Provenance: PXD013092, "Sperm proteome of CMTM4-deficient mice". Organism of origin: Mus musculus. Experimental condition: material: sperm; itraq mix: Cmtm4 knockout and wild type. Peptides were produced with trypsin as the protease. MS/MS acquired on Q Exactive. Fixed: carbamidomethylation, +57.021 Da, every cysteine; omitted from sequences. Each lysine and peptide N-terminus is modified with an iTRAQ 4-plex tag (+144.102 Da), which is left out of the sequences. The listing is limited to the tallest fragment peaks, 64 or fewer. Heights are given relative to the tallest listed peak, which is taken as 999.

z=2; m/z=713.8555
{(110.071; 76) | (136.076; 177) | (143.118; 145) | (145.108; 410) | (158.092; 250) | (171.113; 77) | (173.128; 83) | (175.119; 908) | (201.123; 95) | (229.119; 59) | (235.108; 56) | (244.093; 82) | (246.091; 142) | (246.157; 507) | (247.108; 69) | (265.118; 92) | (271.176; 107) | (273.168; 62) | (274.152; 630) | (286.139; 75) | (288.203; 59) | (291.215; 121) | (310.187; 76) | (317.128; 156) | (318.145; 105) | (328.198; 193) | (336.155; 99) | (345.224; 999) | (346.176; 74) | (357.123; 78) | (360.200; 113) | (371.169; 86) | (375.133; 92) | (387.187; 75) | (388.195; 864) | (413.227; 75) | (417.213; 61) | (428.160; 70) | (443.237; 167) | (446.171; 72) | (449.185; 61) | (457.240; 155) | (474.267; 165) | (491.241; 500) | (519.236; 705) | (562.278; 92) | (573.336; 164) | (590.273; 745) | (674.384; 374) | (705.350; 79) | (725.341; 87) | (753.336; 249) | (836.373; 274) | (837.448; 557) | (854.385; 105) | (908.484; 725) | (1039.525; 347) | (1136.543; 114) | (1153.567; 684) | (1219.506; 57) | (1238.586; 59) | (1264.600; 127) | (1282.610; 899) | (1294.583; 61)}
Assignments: 345.224 y(3), 175.119 y(1), 388.195 b(2), 590.273 b(4), 908.484 y(8), 519.236 b(3), 1153.567 y(10), 274.152 b(1), 837.448 y(7), 246.157 a(1), 491.241 a(3), 145.108 intact tag, 674.384 y(6), 1039.525 y(9), 836.373 b(6)-H2O, 158.092 y(1)-NH3, 753.336 b(5), 328.198 y(3)-NH3, 136.076 imm(Y), 474.267 y(4), 573.336 y(5), 317.128 internal NMA, 457.240 y(4)-NH3, 143.118 internal GI-CO, 246.091 internal NM, 1136.543 y(10)-NH3, 360.200 a(2), 271.176 y(2)-NH3, 318.145 internal AYT-H2O, 854.385 b(6), 336.155 internal AYT, 201.123 internal TV, 265.118 internal YT, 562.278 a(4), 725.341 a(5), 371.169 b(2)-NH3, 173.128 internal TV-CO, 705.350 p-NH3^2, 171.113 internal GI, 387.187 internal TVEG, 286.139 internal VEG, 247.108 internal YT-H2O, 288.203 y(2), 229.119 internal VE, 235.108 internal AY
Top candidate: ENMAYTVEGIR
Conf.: confident, 99%
PTMs: only the fixed ones | Molecular formula: C58[13C]3H99N16[15N]O20S | Calculated monoisotopic mass: 1425.7044 Da | Error: -5.6 ppm | Share of listed intensity explained: 84% | Backbone bonds with an ion: 10 of 10 | Taxon: Mus musculus | Observed mass: 1425.696 Da